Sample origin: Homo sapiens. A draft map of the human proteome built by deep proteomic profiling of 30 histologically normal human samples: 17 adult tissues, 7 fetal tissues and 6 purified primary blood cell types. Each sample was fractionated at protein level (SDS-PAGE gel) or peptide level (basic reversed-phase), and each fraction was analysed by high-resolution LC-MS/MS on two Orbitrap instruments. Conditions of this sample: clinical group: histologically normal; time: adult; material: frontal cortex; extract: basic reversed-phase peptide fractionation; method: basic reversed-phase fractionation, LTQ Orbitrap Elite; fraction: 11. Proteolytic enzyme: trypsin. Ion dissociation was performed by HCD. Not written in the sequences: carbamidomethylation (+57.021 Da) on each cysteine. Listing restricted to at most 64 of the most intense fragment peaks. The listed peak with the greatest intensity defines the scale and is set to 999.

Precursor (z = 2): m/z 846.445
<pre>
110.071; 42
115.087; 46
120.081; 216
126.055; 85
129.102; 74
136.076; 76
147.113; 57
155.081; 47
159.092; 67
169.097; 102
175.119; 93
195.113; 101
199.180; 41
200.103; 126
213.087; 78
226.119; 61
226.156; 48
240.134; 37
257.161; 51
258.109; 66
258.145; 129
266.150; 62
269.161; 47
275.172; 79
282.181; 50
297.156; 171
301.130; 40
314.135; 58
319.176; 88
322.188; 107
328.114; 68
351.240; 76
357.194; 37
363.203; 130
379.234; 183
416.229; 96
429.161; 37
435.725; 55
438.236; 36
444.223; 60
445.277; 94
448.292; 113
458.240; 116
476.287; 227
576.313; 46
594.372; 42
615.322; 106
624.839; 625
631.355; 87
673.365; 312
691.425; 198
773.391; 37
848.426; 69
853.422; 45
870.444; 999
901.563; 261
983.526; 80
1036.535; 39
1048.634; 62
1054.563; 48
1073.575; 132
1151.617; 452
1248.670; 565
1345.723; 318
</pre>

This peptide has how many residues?
It contains 18 residues.

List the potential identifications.
AGAFPPPAIPSAPGSQAR
Probability: 0.99
Lower-ranked matches: none found

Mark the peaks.
immonium F = 120.081, int(PG) = 155.081, int(PA) = 169.097, y1 = 175.119, int(PP) = 195.113, b3 = 200.103, int(APG) = 226.119, int(PPA) = 266.150, int(PAI) = 282.181, int(PPPA) = 363.203, int(PPAI) = 379.234, a5 = 416.229, y9(2+) = 435.725, b5 = 444.223, int(PPPAI) = 476.287, y12(2+) = 576.313, y6 = 615.322, y13(2+) = 624.839, y14(2+) = 673.365, y8 = 773.391, y9-NH3 = 853.422, y9 = 870.444, y10 = 983.526, y11 = 1054.563, y12 = 1151.617, y13 = 1248.670, y14 = 1345.723

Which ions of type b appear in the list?
b3 and b5.